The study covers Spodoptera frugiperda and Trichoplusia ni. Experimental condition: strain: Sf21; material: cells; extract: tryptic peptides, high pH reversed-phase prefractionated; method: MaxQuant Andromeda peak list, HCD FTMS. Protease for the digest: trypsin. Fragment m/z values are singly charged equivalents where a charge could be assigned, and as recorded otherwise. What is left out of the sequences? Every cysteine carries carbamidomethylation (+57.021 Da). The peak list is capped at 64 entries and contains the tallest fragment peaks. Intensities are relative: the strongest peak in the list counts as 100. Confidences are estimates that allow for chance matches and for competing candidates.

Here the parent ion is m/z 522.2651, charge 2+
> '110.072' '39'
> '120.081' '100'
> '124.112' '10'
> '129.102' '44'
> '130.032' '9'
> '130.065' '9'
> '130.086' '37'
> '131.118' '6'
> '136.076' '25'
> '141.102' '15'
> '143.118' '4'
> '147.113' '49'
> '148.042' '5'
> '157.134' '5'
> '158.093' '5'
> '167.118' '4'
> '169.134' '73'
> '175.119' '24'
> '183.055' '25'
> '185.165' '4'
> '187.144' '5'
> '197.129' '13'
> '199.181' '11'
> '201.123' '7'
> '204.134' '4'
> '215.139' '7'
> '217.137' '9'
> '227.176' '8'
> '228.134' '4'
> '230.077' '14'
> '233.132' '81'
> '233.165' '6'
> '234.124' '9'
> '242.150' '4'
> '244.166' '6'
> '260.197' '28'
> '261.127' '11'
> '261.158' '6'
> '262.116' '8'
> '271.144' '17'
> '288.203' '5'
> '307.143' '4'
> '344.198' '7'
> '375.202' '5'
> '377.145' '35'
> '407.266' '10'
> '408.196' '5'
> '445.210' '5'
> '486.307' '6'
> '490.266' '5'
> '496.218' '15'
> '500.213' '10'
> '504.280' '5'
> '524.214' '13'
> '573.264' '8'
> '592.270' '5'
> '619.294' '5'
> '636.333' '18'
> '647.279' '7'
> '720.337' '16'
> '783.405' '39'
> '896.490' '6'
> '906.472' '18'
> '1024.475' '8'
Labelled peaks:
147.113  y1 +K
260.197  y2 +L
407.266  y3 +F
261.158  y4 2+ +N
636.333  y5 +D
783.405  y6 +F
896.490  y7 +L
261.127  b2 +M(ox)L
408.196  b3 +F
129.102  y1-H2O
130.086  y1-NH3
504.280  y4-NH3
197.129  b2-CH4SO
344.198  b3-CH4SO
573.264  b5-CH4SO
720.337  b6-CH4SO
233.132  a2
490.266  precursor-CH4SO 2+
375.202  internal-NFL
377.145  internal-FDN
524.214  internal-FDNF
120.081  imm(F)
Best candidate: M(ox)LFDNFLK
Est. probability: 0.99
Theoretical neutral mass: 1042.5158 Da; Precursor error: -0.1 ppm; Share of listed intensity explained: 53%; Observed mass: 1042.516 Da; Order taken from the database: none